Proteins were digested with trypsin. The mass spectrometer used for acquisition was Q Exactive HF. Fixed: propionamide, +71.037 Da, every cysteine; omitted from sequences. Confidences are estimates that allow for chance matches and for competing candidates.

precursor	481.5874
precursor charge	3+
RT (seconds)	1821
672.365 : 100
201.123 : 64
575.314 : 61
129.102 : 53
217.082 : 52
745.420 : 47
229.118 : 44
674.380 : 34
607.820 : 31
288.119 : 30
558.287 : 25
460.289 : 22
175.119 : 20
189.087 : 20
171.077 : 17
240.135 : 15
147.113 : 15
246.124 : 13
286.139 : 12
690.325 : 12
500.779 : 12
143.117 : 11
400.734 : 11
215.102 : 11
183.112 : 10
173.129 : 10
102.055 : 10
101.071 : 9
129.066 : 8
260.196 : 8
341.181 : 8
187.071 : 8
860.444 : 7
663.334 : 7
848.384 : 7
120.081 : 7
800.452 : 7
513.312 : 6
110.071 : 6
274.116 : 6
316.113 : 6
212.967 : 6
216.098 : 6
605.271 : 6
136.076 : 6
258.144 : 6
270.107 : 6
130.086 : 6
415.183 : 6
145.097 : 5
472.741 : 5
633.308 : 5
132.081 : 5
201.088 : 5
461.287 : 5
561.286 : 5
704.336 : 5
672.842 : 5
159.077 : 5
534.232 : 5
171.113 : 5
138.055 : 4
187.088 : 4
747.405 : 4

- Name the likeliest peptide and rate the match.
  1. VEVDAEKPGLTER	0.99

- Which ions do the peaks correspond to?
  102.055 = immonium E; 175.119 = y1; 201.123 = a2; 229.118 = b2; 286.139 = internal-VDA; 316.113 = internal-DAE; 400.734 = y7++; 415.183 = internal-EVDA; 500.779 = y9++; 558.287 = y10++; 575.314 = y5; 607.820 = y11++; 663.334 = y12-H2O++; 672.365 = y6

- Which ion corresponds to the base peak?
  The identity of the m/z 672.365 peak is y6: the last 6 residues (PGLTER), charge 1+.

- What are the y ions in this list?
  y1, y5, y6, y7, y9, y10 and y11.

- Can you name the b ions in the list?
  b2.